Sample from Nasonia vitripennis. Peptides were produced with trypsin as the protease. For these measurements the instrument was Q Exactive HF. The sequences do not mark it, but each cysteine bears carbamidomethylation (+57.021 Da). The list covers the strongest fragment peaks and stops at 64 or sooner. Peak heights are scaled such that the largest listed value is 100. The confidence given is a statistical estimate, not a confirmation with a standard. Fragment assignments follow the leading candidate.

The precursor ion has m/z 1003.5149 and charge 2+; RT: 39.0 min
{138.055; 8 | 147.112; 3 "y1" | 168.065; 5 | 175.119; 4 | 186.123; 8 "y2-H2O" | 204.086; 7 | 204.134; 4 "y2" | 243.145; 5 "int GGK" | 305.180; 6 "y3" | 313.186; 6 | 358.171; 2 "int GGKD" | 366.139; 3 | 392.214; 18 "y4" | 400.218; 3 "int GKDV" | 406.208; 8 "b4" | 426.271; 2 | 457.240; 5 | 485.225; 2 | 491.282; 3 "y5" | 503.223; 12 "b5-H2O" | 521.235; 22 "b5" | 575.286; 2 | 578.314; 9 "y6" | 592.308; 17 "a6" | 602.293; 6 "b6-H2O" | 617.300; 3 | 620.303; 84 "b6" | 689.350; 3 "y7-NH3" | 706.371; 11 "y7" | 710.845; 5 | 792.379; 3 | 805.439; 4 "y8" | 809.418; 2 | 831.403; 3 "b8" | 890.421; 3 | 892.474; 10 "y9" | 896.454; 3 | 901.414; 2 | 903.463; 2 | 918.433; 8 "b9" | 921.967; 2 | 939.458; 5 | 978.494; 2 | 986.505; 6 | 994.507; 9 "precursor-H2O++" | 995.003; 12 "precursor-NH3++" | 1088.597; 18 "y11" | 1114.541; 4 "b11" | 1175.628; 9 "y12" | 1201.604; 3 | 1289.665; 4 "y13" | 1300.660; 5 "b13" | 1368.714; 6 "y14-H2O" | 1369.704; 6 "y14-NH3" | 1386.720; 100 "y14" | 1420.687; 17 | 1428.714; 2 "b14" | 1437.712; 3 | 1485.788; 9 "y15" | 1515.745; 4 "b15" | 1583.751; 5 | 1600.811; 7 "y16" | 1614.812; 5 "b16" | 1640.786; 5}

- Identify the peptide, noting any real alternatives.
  {"YGGKDVPNSPVSVQSVSTGK": "99%"}

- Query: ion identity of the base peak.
  The signal at m/z 1386.720 is annotated y14: the last 14 residues (PNSPVSVQSVSTGK), charge 1+.